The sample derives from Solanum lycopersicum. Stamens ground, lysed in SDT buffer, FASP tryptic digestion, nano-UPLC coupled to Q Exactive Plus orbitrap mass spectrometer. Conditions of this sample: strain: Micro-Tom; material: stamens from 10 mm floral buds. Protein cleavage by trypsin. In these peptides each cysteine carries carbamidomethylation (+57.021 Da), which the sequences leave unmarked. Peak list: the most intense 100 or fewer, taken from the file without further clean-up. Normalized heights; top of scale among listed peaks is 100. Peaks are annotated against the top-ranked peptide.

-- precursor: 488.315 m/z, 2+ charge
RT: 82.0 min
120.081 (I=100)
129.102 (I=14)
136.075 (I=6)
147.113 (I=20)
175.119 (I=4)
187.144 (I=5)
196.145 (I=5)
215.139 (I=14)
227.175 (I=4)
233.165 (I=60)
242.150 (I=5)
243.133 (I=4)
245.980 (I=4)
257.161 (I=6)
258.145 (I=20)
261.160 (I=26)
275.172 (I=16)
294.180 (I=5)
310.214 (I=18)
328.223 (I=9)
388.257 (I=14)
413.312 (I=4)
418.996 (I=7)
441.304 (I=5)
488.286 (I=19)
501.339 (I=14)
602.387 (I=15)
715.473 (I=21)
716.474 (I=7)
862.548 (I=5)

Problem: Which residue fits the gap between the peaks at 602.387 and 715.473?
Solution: The difference is 113.086, which corresponds to leucine or isoleucine (L/I), residue mass 113.084.

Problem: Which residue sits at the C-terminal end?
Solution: Lysine [K].

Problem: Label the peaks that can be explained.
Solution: y1 +K 147.113 | y2 +Q 275.172 | y3 +L 388.257 | y4 +L 501.339 | y5 +T 602.387 | y6 +L 715.473 | y7 +F 862.548 | b2 +IF 261.160 | y1-H2O 129.102 | y2-H2O 257.161 | y2-NH3 258.145 | a2 233.165 | int(LT-CO) 187.144 | int(LT) 215.139 | int(LL) 227.175 | int(LQ) 242.150 | int(LTL-H2O) 310.214 | int(LTL) 328.223 | immonium F 120.081 | y6 13C 716.474

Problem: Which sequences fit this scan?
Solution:
- IFLTLLQK [0.99]

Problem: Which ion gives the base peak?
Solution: The peak at m/z 120.081 is assigned to immonium F, which represents the immonium ion of phenylalanine.